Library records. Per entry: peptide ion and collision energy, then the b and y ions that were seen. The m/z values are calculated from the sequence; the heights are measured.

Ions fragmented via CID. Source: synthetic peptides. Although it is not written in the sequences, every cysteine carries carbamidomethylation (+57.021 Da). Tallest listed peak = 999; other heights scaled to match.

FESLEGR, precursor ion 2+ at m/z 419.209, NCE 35
1. 690.342	40 y6
2. 606.277	20 b5
3. 561.299	999 y5
4. 477.234	10 b4
5. 474.267	70 y4
6. 364.150	50 b3
7. 361.183	70 y3
8. 277.118	509 b2
9. 232.140	50 y2

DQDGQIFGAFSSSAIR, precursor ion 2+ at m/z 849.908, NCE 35
1. 1524.697	80 b15
2. 1455.723	70 y14
3. 1411.612	30 b14
4. 1340.575	70 b13
5. 1283.674	40 y12
6. 1253.543	40 b12
7. 1166.511	80 b11
8. 1155.616	350 y11
9. 1079.479	210 b10
10. 1042.532	999 y10
11. 932.411	220 b9
12. 895.463	739 y9
13. 861.374	20 b8
14. 838.442	110 y8
15. 804.352	280 b7
16. 792.394	30 y15^2
17. 767.405	400 y7
18. 728.365	30 y14^2
19. 657.284	290 b6
20. 620.336	320 y6
21. 544.200	130 b5
22. 533.304	130 y5
23. 446.272	80 y4
24. 416.141	20 b4
25. 359.120	60 b3
26. 288.203	20 y2

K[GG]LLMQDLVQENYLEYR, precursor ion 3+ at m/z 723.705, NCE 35
1. 1312.693	30 b10
2. 1213.585	110 y9
3. 1183.650	100 b9
4. 1114.516	869 y8
5. 1055.592	629 b8
6. 997.998	300 b15^2
7. 986.458	719 y7
8. 963.985	60 y15^2
9. 956.523	539 b7
10. 916.467	699 b14^2
11. 907.443	340 y14^2
12. 857.415	649 y6
13. 851.945	619 b13^2
14. 850.901	200 y13^2
15. 843.439	390 b6
16. 795.403	999 b12^2
17. 785.381	220 y12^2
18. 743.372	360 y5
19. 728.412	90 b5
20. 713.872	440 b11^2
21. 663.838	30 y10^2
22. 656.850	709 b10^2
23. 607.296	500 y9^2
24. 600.354	210 b4
25. 592.329	619 b9^2
26. 580.309	979 y4
27. 557.762	949 y8^2
28. 528.299	490 b8^2
29. 493.733	50 y7^2
30. 478.765	430 b7^2
31. 469.313	250 b3
32. 467.225	919 y3
33. 429.211	80 y6^2
34. 422.223	50 b6^2
35. 372.190	70 y5^2
36. 356.229	110 b2
37. 338.182	579 y2
38. 300.681	20 b4^2

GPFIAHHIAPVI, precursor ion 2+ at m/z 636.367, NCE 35
1. 1140.631	20 b11
2. 970.583	20 y9
3. 944.510	999 b9
4. 873.473	260 b8
5. 857.499	90 y8
6. 786.462	80 y7
7. 760.389	90 b7
8. 649.403	30 y6
9. 623.330	50 b6
10. 570.819	869 b11^2
11. 559.329	20 y10^2
12. 521.285	260 b10^2
13. 512.344	20 y5
14. 486.271	40 b5
15. 485.795	20 y9^2
16. 472.759	70 b9^2
17. 415.234	20 b4
18. 399.260	110 y4
19. 328.223	360 y3
20. 312.169	10 b6^2
21. 302.150	20 b3
22. 231.170	20 y2

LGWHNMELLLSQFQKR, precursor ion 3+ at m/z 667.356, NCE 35
1. 1207.629	45 b10
2. 1132.684	23 y9
3. 1094.545	204 b9
4. 1019.600	45 y8
5. 981.461	250 b8
6. 943.988	182 y15^2
7. 915.478	182 y14^2
8. 913.475	45 b15^2
9. 906.516	272 y7
10. 868.377	91 b7
11. 849.427	23 b14^2
12. 822.438	999 y13^2
13. 793.432	454 y6
14. 785.398	45 b13^2
15. 753.909	659 y12^2
16. 739.334	45 b6
17. 711.864	45 b12^2
18. 706.399	136 y5
19. 696.887	159 y11^2
20. 631.367	250 y10^2
21. 608.294	45 b5
22. 604.318	295 b10^2
23. 578.341	363 y4
24. 566.846	182 y9^2
25. 547.776	91 b9^2
26. 510.303	114 y8^2
27. 494.251	91 b4
28. 491.234	114 b8^2
29. 453.761	114 y7^2
30. 431.272	159 y3
31. 397.219	136 y6^2
32. 357.192	68 b3

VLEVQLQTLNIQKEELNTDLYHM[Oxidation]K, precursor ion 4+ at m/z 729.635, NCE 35
1. 946.465	38 y15^2
2. 940.030	115 b16^2
3. 939.488	307 y23^3
4. 858.779	999 y21^3
5. 825.756	615 y20^3
6. 783.070	346 y19^3
7. 745.376	115 y18^3
8. 704.824	115 y11^2
9. 702.689	115 y17^3
10. 669.007	38 y16^3
11. 631.312	77 y15^3
12. 342.202	77 b3

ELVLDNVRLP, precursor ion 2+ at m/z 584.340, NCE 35
1. 1052.610	183 b9
2. 1038.631	56 y9
3. 939.526	127 b8
4. 925.547	113 y8
5. 826.478	253 y7
6. 783.425	28 b7
7. 713.394	183 y6
8. 684.356	42 b6
9. 598.367	70 y5
10. 570.313	225 b5
11. 526.809	999 b9^2
12. 519.819	113 y9^2
13. 484.324	169 y4
14. 470.267	84 b8^2
15. 463.277	127 y8^2
16. 455.286	84 b4
17. 413.743	113 y7^2
18. 385.256	239 y3
19. 357.201	28 y6^2
20. 342.202	70 b3
21. 243.134	70 b2
22. 229.155	84 y2

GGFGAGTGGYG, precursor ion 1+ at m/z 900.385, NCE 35
1. 825.353	999 b10
2. 786.342	189 y9
3. 662.289	108 b9
4. 639.273	270 y8
5. 605.268	54 b8
6. 582.252	135 y7
7. 548.246	54 b7
8. 511.215	243 y6
9. 454.193	54 y5
10. 390.177	27 b5

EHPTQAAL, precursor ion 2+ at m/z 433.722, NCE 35
1. 737.394	10 y7
2. 735.342	779 b7
3. 664.305	210 b6
4. 600.335	60 y6
5. 593.268	80 b5
6. 402.235	80 y4
7. 369.201	60 y7^2
8. 368.175	999 b7^2
9. 332.656	70 b6^2
10. 274.176	50 y3
11. 267.109	30 b2
12. 233.108	10 b4^2
13. 203.139	110 y2
14. 132.102	160 y1

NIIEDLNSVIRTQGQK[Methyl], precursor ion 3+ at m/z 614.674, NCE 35
1. 807.944	999 y14^2
2. 751.402	300 y13^2
3. 686.881	60 y12^2
4. 629.367	20 y11^2
5. 572.825	10 y10^2
6. 341.218	30 b3
7. 228.134	70 b2

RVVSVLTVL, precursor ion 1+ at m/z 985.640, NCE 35
1. 854.546	999 b8
2. 755.477	240 b7
3. 654.430	140 b6
4. 541.346	100 b5
5. 442.277	50 b4
6. 355.245	40 b3

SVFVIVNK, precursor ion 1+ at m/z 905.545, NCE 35
1. 759.440	90 b7
2. 719.445	380 y6
3. 645.397	280 b6
4. 572.377	170 y5
5. 546.329	789 b5
6. 473.308	320 y4
7. 433.245	999 b4
8. 360.224	490 y3
9. 334.176	509 b3
10. 261.156	80 y2